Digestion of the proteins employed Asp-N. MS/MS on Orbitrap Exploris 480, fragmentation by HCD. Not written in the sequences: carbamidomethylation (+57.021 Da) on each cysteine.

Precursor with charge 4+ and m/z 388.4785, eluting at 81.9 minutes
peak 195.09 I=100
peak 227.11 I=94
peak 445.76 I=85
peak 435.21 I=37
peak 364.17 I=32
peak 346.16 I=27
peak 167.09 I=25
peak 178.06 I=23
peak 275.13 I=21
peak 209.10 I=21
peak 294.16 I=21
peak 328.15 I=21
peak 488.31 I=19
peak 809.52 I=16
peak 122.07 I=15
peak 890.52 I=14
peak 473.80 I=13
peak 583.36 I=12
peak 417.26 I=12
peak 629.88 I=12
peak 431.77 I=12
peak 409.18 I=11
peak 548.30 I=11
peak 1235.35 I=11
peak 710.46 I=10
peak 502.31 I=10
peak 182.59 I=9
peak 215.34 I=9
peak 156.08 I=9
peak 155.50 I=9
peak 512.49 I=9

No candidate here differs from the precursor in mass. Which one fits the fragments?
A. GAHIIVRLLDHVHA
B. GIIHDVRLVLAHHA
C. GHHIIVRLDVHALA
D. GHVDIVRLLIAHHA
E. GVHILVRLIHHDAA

It is D, GHVDIVRLLIAHHA.

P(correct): 99%
Fragment matches: 167.09 is a2; 182.59 is y3(2+); 195.09 is b2; 209.10 is y2-H2O; 227.11 is y2; 275.13 is internal-HH; 294.16 is b3; 346.16 is y3-H2O; 364.17 is y3; 409.18 is b4; 435.21 is y4; 445.76 is b8(2+); 502.31 is b9(2+); 548.30 is y5; 890.52 is b8